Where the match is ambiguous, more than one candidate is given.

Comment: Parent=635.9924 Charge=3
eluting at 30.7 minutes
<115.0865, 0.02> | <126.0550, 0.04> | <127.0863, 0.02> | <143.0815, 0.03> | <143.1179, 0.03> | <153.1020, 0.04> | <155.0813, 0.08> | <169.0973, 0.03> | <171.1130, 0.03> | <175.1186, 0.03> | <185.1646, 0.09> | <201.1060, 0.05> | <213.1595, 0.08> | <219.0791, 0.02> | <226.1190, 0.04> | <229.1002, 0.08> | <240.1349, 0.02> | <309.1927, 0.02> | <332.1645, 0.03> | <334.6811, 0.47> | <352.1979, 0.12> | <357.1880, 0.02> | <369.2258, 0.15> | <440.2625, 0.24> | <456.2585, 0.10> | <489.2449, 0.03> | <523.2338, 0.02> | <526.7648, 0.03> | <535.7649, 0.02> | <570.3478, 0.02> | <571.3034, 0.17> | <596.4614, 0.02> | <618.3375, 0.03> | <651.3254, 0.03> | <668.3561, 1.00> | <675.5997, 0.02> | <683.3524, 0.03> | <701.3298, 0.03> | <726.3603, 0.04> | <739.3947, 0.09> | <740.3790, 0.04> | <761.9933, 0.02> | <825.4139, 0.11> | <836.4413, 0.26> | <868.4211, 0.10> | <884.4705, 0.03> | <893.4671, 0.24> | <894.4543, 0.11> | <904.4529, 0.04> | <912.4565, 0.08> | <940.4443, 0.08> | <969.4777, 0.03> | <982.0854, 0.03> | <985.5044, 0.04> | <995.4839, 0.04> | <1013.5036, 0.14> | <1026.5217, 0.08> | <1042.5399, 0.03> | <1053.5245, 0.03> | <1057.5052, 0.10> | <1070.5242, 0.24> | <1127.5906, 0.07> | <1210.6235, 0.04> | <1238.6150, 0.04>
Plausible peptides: {"VAERPGTNSTGPAPMAPPR": "confident"}
Chemical formula: C80H132N26O26S
Explained intensity: 77%
Backbone bonds with an ion: 12 of 18
Protein match: Transcription intermediary factor 1-beta (TRIM28, Q13263)
Protein's organism: Homo sapiens
Measured neutral mass: 1904.955 Da
Fragment assignments: 127.0863 [internal PG-CO], 143.1179 [a2], 153.1020 [b2-H2O], 155.0813 [internal PG], 169.0973 [internal PA], 171.1130 [b2], 175.1186 [y1], 201.1060 [internal PM-CO], 226.1190 [internal GPA], 229.1002 [internal PM], 334.6811 [y6++], 352.1979 [y3-NH3], 357.1880 [internal AER], 369.2258 [y3], 440.2625 [y4], 456.2585 [b4], 489.2449 [y10-NH3++], 526.7648 [b11-H2O++], 535.7649 [b11++], 571.3034 [y5], 651.3254 [y6-NH3], 668.3561 [y6], 739.3947 [y7], 825.4139 [b8], 836.4413 [y8], 893.4671 [y9], 894.4543 [b9-H2O], 912.4565 [b9], 985.5044 [a10], 995.4839 [b10-H2O], 1013.5036 [b10], 1070.5242 [b11], 1210.6235 [a13], 1238.6150 [b13]

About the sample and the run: The analysed material came from Homo sapiens. Peptide fragmentation: HCD.